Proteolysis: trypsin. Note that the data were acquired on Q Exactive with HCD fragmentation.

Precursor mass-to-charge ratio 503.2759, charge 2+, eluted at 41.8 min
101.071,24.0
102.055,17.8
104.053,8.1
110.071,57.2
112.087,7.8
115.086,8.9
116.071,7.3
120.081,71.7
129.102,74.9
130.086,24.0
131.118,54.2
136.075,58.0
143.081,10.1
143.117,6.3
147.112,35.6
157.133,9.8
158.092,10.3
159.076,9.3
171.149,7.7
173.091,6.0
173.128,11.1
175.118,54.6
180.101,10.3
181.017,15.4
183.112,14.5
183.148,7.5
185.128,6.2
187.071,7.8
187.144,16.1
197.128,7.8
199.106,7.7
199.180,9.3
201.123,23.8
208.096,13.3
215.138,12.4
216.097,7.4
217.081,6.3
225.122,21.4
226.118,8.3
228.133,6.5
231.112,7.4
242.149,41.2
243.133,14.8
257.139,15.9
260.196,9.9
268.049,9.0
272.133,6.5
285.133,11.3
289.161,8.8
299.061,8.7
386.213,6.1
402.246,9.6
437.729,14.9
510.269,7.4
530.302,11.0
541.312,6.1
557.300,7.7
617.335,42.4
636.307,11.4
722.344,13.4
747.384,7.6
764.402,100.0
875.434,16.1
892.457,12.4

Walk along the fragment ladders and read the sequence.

Precursor record: m/z 503.2759 | charge 2+ | neutral mass 1004.537 Da.

Stepping through the y ions from the C-terminus, beginning from water plus a proton (19.018):
y1 175.118: +156.100 = R
y2 289.161: +114.043 = N
y3 402.246: +113.085 = L/I
y4 530.302: +128.056 = Q
y5 617.335: +87.033 = S
y6 764.402: +147.067 = F
y7 892.457: +128.055 = Q
Last y ion to whole peptide (MH+): 113.09 = L/I

Spectrum assigned to LQFSQLNR (calc. 1004.540 Da). Caveat: nothing in these steps tells L from I.

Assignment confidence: firm
Annotation:
764.402 y6
120.081 imm(F)
175.118 y1
617.335 y5
242.149 b2
101.071 imm(Q)
225.122 b2-NH3
875.434 y7-NH3
257.139 y4-NH3(2+)
437.729 y7-H2O(2+)
892.457 y7
530.302 y4
158.092 y1-NH3
402.246 y3
289.161 y2
112.087 imm(R-NH3)
272.133 y2-NH3